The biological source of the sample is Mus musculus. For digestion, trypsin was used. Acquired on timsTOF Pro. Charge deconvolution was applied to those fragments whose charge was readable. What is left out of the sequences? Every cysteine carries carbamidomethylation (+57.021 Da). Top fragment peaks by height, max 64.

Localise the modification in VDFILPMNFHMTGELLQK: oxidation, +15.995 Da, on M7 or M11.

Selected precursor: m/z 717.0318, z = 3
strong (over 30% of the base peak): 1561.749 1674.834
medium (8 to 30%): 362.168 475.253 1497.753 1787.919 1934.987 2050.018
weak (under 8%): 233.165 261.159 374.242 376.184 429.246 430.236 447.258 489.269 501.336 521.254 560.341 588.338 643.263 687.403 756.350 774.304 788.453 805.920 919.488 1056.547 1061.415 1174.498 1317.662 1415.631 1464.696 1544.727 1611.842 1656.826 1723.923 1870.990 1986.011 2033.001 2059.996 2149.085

For y8 at 919.488, y9 at 1056.547 and y11 at 1317.662, M7 gives a match and placement on M11 gives none. Answer: M7 (VDFILPM[Oxidation]NFHMTGELLQK).

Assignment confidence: fairly high
Could also be: VDFILP[Oxidation]MNFHMTGELLQK (very low)
Assigned peaks (first sequence): y4 at 501.34, y6 +GE at 687.40, y7 +T at 788.45, y8 +M at 919.49, y9 +H at 1056.55, y11 +NF at 1317.66, y12 +M[Oxidation] at 1464.70, y13 +P at 1561.75, y14 +L at 1674.83, y15 +I at 1787.92, y16 +F at 1934.99, y17 +D at 2050.02, b3 +VDF at 362.17, b4 +I at 475.25, b5 +L at 588.34, y13-CH4SO at 1497.75, y13-NH3 at 1544.73, y14-H2O at 1656.83, y15-CH4SO at 1723.92, y16-CH4SO at 1870.99, y17-CH4SO at 1986.01, y17-NH3 at 2033.00, a4 at 447.26, a5 at 560.34, p at 2149.09, internal-FI-CO at 233.17, internal-FI at 261.16, internal-FIL at 374.24, internal-DFI at 376.18, internal-DFIL at 489.27, internal-PM[Oxidation]NFH at 643.26, internal-PM[Oxidation]NFHM at 774.30